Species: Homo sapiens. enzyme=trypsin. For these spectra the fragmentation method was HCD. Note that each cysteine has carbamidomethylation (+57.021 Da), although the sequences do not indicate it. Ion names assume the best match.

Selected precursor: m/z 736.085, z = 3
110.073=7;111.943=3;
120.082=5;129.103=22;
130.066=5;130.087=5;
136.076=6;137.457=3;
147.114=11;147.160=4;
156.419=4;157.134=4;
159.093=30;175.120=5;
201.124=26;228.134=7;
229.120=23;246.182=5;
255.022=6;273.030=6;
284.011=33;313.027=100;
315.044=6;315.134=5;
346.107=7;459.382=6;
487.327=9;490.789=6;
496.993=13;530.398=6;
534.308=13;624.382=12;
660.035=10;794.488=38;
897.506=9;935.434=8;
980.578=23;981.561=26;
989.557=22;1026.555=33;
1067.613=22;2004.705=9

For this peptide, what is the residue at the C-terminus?
That is lysine (K).

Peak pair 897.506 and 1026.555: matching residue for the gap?
The step is 129.049; glutamate (E) has residue mass 129.043 and matches it.

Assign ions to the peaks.
y1+: 147.114
y2+: 246.182
y4+: 487.327
y5+: 624.382
y7+: 794.488
y8+: 980.578
y8++: 490.789
y9+: 1067.613
y9++: 534.308
y18++: 989.557
b2+: 229.120
b9+: 897.506
b10+: 1026.555
y1-H2O+: 129.103
y1-NH3+: 130.087
a2+: 201.124
internal GGL: 228.134
internal EAGG: 315.134
H immonium: 110.073
W immonium: 159.093

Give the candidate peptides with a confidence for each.
VEAGGLKELEISWGLHQIVK
Estimated confidence: 0.99
Also possible: -

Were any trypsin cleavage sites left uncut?
Yes; the enzyme missed 1, after K7.

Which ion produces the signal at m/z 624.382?
Ion y5+ is the peak at m/z 624.382: the last 5 residues (HQIVK), charge 1+.

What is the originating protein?
N-terminal kinase-like protein (SCYL1, Q96KG9), residues 107 to 126.

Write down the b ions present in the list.
b2, b9 and b10.